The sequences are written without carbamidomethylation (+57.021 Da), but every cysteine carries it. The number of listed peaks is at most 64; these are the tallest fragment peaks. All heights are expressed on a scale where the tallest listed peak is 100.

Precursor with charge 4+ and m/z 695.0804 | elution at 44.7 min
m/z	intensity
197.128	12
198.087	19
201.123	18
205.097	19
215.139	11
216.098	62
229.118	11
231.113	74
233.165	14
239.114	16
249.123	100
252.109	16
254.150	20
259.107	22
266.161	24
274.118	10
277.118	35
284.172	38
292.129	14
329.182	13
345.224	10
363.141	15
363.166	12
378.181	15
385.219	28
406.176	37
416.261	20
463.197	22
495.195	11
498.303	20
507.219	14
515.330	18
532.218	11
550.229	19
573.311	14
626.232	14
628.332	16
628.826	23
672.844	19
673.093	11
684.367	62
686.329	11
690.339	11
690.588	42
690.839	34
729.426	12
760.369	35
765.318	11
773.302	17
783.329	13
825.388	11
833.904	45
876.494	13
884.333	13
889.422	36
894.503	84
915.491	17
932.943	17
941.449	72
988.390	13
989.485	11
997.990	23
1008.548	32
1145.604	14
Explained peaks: 284.172 = y2 +HK, 385.219 = y3 +T, 498.303 = y4 +L, 684.367 = y6 +GE, 894.503 = y8 +PL, 1008.548 = y9 +N, 1145.604 = y10 +H, 573.311 = y10++, 760.369 = y13++ +MDQ, 833.904 = y14++ +F, 941.449 = y16++ +SQ, 997.990 = y17++ +L, 277.118 = b2 +EF, 783.329 = b7, 266.161 = y2-H2O, 876.494 = y8-H2O, 628.332 = y11-H2O++, 628.826 = y11-NH3++, 686.329 = y12-NH3++, 825.388 = y14-NH3++, 889.422 = y15-NH3++, 932.943 = y16-NH3++, 989.485 = y17-NH3++, 259.107 = b2-H2O, 406.176 = b3-H2O, 463.197 = b4-H2O, 550.229 = b5-H2O, 765.318 = b7-H2O, 249.123 = a2, 197.128 = internal LT-H2O, 198.087 = internal SQ-H2O, 201.123 = internal LS, 205.097 = internal FG, 215.139 = internal LT, 216.098 = internal SQ, 239.114 = internal TH, 252.109 = internal HN, 274.118 = internal FGS-H2O, 292.129 = internal FGS, 329.182 = internal SQL, 363.166 = internal SQF, 495.195 = internal DQHN
Top hit: EFFGSSQLSQFMDQHNPLGELTHK (very high)
Mods: none
Precursor error: +0.4 ppm
Intensity explained: 73%
Cleavages seen: 12 of 23
Observed mass: 2776.292 Da
Probably co-isolated: LFGEYLMNAQGEDVVAGIR/3 at m/z 694.68, with 345.224 = y3, 416.261 = y4, 515.330 = y5, 729.426 = y7, 915.491 = y9

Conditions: The proteins had been digested by trypsin. Data were collected with HCD fragmentation on Q Exactive.